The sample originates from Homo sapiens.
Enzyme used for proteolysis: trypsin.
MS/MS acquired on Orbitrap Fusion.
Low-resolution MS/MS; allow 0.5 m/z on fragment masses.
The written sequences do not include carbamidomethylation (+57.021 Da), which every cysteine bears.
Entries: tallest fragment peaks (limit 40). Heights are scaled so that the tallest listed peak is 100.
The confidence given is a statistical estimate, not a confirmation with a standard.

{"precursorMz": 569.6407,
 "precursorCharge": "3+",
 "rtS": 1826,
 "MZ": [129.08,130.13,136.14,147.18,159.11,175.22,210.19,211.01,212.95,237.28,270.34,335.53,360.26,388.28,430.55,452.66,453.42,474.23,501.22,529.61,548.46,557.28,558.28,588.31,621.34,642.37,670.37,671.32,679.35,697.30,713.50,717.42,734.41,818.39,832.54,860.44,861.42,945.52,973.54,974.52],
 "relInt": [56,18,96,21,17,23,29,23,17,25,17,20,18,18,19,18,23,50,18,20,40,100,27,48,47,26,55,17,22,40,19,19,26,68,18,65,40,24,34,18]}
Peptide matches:
#1 IRYYTYLIM[Oxidation]NKGR - 99%
Formula: C78H123N21O20S
Precursor error: +1.7 ppm
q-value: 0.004
Taxon: Homo sapiens
Observed mass: 1705.900 Da
What each peak is:
175.22  y1
360.26  y3
474.23  y4
621.34  y5
734.41  y6
270.34  b2
697.30  b5
860.44  b6
430.55  b6^2
973.54  b7
717.42  y6-17
679.35  b5-18
136.14  Imm-Y
861.42  b6 M+1
974.52  b7 M+1